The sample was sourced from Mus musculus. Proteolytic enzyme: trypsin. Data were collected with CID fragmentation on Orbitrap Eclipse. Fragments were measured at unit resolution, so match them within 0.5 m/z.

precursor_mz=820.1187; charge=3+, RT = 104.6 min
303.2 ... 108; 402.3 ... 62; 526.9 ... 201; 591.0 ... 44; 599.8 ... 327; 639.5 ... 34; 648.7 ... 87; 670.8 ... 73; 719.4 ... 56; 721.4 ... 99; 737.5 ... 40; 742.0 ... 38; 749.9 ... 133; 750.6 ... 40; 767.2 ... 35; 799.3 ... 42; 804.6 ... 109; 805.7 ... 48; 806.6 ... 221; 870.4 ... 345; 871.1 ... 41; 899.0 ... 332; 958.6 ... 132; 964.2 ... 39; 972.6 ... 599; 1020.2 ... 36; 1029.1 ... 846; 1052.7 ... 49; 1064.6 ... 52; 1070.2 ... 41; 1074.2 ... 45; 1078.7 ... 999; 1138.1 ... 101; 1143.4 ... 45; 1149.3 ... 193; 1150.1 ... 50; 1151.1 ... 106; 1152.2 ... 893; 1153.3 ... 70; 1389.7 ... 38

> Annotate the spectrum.
mz,ion
303.2,y_2 +FH
402.3,y_3 +V
719.4,y_6 +GFL
737.5,b_1 +(+304.21)-K(+304.21)
1052.7,b_4 +LSD
526.9,b_4^2+
591.0,b_5^2+ +Q
670.8,b_6^2+ +C(+57.02)
721.4,b_7^2+ +T
749.9,b_8^2+ +G
806.6,b_9^2+ +L
870.4,b_10^2+ +Q
899.0,b_11^2+ +G
972.6,b_12^2+ +F
1029.1,b_13^2+ +L
1078.7,b_14^2+ +V
1152.2,b_15^2+ +F
1389.7,y_12-17
1020.2,b_13-18^2+

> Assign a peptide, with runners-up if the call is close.
(+304.21)-K(+304.21)LSDQC(+57.02)TGLQGFLVFH
Est. probability: 0.99

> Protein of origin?
Tubulin alpha-4A chain (Tuba4a, P68368), residues 124 to 139.